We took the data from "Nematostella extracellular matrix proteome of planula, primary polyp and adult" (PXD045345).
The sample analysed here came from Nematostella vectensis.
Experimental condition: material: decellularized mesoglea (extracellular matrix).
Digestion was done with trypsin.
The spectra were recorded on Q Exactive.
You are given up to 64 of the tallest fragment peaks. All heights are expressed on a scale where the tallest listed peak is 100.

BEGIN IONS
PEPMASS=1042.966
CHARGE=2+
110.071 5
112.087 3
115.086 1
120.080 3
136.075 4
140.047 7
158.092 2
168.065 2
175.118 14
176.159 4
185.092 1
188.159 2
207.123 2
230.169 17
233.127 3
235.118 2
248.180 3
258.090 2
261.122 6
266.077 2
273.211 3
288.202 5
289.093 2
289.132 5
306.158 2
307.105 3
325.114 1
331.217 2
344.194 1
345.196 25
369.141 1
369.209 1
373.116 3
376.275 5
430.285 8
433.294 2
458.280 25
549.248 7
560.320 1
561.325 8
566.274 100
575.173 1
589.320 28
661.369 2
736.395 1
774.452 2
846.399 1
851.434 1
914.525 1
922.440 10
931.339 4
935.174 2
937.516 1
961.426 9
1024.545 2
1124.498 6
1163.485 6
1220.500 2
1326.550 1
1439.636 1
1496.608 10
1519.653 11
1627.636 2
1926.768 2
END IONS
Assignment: (tmt)-DLMPC(cam)DSDGLADPYMR (prob. 0.99)
Formula: C84[13C]4H138N21[15N]O30S3; Monoisotopic mass: 2083.9216 Da; Matched intensity: 79%; Backbone bonds with an ion: 10 of 15; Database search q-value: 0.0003; From protein: Uncharacterized protein (NEMVEDRAFT_v1g247335, A7STM9); Protein positions: 656-671; Taxon: Nematostella vectensis; Measured neutral mass: 2083.917 Da
Peaks accounted for: 175.12 [y1] | 306.16 [y2] | 566.27 [y4] | 922.44 [y8] | 1124.50 [y10] | 1496.61 [y13] | 1627.64 [y14] | 345.20 [b1] | 458.28 [b2] | 589.32 [b3] | 846.40 [b5] | 961.43 [b6] | 1163.49 [b8] | 1220.50 [b9] | 1519.65 [b12] | 158.09 [y1-17] | 289.13 [y2-17] | 549.25 [y4-17] | 430.29 [a2] | 561.33 [a3] | 233.13 [internal-PY-28] | 258.09 [internal-PC(cam)] | 261.12 [internal-PY] | 373.12 [internal-PC(cam)D] | 575.17 [internal-PC(cam)DSD] | 112.09 [immonium R-17] | 136.08 [immonium Y] | 230.17 [tag ion]